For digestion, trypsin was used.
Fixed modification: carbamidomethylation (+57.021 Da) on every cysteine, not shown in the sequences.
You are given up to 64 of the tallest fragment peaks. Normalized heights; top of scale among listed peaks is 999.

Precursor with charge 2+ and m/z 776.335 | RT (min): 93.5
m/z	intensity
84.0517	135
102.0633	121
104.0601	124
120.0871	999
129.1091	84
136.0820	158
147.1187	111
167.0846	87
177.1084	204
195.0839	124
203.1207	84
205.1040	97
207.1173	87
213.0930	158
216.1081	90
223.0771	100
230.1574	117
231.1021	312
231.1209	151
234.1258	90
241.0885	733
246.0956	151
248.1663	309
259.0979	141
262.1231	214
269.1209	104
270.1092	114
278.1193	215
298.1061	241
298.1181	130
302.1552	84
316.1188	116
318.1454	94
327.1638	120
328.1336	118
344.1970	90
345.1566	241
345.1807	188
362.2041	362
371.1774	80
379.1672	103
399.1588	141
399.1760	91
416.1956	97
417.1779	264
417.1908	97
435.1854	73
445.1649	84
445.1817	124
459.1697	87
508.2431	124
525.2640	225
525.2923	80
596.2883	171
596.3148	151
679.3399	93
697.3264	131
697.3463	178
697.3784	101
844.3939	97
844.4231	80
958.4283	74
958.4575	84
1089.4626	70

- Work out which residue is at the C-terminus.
  Lysine, K.

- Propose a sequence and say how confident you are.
  1. EEGFMNFTAYNTK (prob. 0.99)

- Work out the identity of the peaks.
  241.0885 is b2-H2O, 362.2041 is y3, 231.1021 is a2, 248.1663 is y2, 298.1061 is b3-H2O, 525.2640 is y4, 345.1807 is y3-NH3, 697.3463 is y6, 596.3148 is y5, 259.0979 is b2, 508.2431 is y4-NH3, 230.1574 is y2-H2O, 316.1188 is b3, 379.1672 is int. YNT, 679.3399 is y6-H2O, 344.1970 is y3-H2O, 445.1649 is b4-H2O, 958.4575 is y8, 844.4231 is y7, 1089.4626 is y9

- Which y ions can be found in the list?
  y2, y3, y4, y5, y6, y7, y8 and y9.

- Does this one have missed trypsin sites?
  Missed sites: 0.